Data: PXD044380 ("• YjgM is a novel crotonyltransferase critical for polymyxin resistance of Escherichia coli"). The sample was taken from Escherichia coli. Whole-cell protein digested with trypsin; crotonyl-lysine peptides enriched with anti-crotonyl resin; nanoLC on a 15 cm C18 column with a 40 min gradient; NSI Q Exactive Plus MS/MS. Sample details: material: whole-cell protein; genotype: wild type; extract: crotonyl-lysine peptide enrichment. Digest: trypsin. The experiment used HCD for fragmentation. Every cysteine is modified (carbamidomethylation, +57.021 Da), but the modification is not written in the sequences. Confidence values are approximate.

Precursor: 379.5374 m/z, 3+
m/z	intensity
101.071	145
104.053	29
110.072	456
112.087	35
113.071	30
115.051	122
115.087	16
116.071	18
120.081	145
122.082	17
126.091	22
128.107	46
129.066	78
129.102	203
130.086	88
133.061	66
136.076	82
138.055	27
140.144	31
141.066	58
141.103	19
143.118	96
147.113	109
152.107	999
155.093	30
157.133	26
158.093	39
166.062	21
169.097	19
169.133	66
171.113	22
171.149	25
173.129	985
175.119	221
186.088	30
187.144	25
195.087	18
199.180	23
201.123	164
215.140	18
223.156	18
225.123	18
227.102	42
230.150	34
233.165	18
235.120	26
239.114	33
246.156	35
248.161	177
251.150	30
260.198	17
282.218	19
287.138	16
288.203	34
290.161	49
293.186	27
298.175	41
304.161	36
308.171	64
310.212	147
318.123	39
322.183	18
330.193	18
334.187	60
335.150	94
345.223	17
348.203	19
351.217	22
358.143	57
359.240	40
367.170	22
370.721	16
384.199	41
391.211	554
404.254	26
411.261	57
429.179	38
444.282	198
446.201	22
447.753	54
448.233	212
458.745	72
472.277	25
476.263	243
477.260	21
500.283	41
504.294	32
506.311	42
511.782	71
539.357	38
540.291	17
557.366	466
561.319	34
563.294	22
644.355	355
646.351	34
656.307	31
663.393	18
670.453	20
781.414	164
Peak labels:
110.072	imm(H)
112.087	imm(R-NH3)
115.051	b2
158.093	a3
175.119	y1
186.088	b3
308.171	int GLH
318.123	y2-NH3
335.150	y2
391.211	y5^2+
447.753	y6^2+
448.233	y3
476.263	y7^2+
504.294	int GLHK(cr)
511.782	y8^2+
540.291	y9^2+
644.355	y4
781.414	y5
Rank 1: GGAGLHK(cr)LCR (secure, 99%)
Modified residues: crotonylation on K7; Elemental formula: C48H81N17O13S; Precursor mass error: -1.5 ppm; Explained intensity: 31%; Bond coverage: 9 of 9; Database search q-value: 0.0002; Source protein: Gamma-glutamyl phosphate reductase (proA, Q8X7N4); Location: 201-210; Organism: Escherichia coli; Observed mass: 1135.590 Da